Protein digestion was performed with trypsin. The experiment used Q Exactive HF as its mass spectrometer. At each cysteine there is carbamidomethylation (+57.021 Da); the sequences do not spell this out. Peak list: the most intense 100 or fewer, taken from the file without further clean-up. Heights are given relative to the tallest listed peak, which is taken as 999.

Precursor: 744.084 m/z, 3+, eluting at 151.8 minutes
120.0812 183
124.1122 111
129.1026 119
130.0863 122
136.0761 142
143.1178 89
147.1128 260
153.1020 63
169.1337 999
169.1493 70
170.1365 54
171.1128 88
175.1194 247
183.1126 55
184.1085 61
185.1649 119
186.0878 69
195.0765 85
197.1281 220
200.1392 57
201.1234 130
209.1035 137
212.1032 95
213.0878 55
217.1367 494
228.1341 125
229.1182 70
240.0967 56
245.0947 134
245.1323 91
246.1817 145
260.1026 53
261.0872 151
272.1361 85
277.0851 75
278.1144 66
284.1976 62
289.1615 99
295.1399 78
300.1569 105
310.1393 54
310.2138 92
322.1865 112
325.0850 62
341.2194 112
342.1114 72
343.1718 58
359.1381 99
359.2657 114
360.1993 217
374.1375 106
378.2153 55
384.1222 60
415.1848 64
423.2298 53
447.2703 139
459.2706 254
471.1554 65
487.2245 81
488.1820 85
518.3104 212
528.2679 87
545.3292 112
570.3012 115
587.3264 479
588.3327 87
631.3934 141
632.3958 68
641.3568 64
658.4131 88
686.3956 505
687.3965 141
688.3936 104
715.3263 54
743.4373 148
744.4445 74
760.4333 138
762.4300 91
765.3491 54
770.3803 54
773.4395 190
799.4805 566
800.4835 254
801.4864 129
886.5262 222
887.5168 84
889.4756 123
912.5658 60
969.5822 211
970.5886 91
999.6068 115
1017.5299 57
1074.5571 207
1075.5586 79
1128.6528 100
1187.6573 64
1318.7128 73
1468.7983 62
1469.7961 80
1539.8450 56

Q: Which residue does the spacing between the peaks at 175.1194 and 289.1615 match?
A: gap=114.0421; residue=asparagine (N); residue mass=114.0429

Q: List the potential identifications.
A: LMPVIHALEEQGILVQVANR
Reliability: 99%

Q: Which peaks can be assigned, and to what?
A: y1 175.1194; a2 217.1367; b2 245.1323; y2-NH3 272.1361; int(GIL) 284.1976; y2 289.1615; int(PVI) 310.2138; int(IHA) 322.1865; int(LVQ) 341.2194; y3-NH3 343.1718; y3 360.1993; int(PVIH) 447.2703; y4 459.2706; int(PVIHA) 518.3104; y5-NH3 570.3012; y5 587.3264; y5 isotope 588.3327; int(PVIHAL) 631.3934; int(PVIHAL) isotope 632.3958; y6 686.3956; y6 isotope 687.3965; y6 2nd isotope 688.3936; b7 762.4300; y7 799.4805; y7 isotope 800.4835; y7 2nd isotope 801.4864; y8 912.5658; y9 969.5822; y9 isotope 970.5886; y13 1468.7983; y13 isotope 1469.7961; y14 1539.8450
Likely co-fragmented peptide: NPM(ox)ELIDIADLVK (2+), giving y1 147.1128; b2 212.1032; y2 246.1817; b3 359.1381; y3 359.2657; b4 488.1820; y5 545.3292; y6 658.4131; y7 773.4395; y8 886.5262; y9 999.6068; y10 1128.6528